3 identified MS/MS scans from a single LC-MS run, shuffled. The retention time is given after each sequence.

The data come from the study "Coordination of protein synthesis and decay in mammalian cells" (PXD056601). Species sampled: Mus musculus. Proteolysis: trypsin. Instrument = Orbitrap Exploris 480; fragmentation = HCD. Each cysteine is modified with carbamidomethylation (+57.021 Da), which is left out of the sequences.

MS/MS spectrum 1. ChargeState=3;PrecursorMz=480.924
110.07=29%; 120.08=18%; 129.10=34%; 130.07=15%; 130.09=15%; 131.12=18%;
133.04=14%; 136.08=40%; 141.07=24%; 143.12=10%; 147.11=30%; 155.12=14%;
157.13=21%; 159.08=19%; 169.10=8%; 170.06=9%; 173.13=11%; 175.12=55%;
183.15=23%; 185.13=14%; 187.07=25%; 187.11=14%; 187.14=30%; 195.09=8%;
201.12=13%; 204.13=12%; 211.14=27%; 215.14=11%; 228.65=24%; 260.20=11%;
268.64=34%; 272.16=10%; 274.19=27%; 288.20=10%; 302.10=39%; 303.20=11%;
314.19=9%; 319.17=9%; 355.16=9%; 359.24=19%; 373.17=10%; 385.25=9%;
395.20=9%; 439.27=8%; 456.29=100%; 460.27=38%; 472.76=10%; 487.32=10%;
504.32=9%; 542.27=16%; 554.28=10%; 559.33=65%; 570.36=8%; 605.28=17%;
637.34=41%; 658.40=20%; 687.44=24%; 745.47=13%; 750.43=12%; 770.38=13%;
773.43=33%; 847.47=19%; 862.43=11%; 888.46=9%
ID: VTHGFLDTNPAIR
Probability: 0.99
Runners-up: -
Ion assignments: immonium H (110.07) | immonium F (120.08) | a_2 (173.13) | y_1 (175.12) | b_2 (201.12) | y_4(2+) (228.65) | y_2 (288.20) | b_6-H2O(2+) (319.17) | y_3 (359.24) | b_4 (395.20) | y_4-NH3 (439.27) | y_4 (456.29) | b_5 (542.27) | b_6-H2O (637.34) | b_7 (770.38)
RT: 78.3 min

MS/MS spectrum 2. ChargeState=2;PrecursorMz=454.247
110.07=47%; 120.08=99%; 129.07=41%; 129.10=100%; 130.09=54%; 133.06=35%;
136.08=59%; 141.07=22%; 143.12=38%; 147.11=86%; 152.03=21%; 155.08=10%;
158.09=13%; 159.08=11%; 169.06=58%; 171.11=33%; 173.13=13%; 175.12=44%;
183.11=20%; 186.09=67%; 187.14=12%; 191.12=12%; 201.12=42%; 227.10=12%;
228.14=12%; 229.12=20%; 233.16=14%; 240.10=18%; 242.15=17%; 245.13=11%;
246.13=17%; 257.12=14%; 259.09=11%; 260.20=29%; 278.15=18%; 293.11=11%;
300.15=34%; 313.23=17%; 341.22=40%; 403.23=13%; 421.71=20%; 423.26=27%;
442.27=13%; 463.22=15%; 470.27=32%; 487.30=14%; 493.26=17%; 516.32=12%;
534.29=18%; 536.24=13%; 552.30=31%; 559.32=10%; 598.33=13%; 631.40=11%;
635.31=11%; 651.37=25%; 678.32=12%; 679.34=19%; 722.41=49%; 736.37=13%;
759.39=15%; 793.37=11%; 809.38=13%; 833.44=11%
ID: GQAVEYLK
Probability: 0.99
Runners-up: -
Ion assignments: y_1-H2O (129.10) | y_1-NH3 (130.09) | immonium Y (136.08) | y_1 (147.11) | a_2 (158.09) | b_2-NH3 (169.06) | b_2 (186.09) | b_3-NH3 (240.10) | b_3 (257.12) | y_2 (260.20) | internal AVE (300.15) | y_3 (423.26) | internal AVEY (463.22) | y_4-H2O (534.29) | y_4 (552.30) | y_5 (651.37) | y_6 (722.41) | y_7-NH3 (833.44)
RT: 59.9 min

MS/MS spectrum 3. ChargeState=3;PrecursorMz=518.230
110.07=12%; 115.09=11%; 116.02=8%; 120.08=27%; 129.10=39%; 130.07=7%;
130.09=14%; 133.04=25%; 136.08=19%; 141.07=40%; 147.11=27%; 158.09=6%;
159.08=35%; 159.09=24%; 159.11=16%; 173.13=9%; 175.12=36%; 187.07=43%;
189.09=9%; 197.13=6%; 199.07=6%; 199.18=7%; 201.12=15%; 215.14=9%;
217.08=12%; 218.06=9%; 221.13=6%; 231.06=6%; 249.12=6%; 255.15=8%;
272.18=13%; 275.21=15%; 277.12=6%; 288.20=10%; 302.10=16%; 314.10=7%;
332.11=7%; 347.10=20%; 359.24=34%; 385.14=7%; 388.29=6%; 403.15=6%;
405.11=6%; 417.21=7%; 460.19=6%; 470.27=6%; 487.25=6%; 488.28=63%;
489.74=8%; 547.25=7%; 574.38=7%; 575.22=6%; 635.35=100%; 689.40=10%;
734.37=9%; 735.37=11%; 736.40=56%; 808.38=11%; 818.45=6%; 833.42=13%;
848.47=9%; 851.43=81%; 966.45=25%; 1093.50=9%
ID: CGEIDCEDWIKK
Probability: 0.99
Runners-up: -
Ion assignments: y_1-H2O (129.10) | y_1-NH3 (130.09) | a_1 (133.04) | y_1 (147.11) | immonium W (159.09) | b_2 (218.06) | y_2 (275.21) | b_3 (347.10) | y_3 (388.29) | b_4 (460.19) | y_7(2+) (489.74) | y_8(2+) (547.25) | y_4 (574.38) | b_5 (575.22) | y_5 (689.40) | y_8 (1093.50)
RT: 75.6 min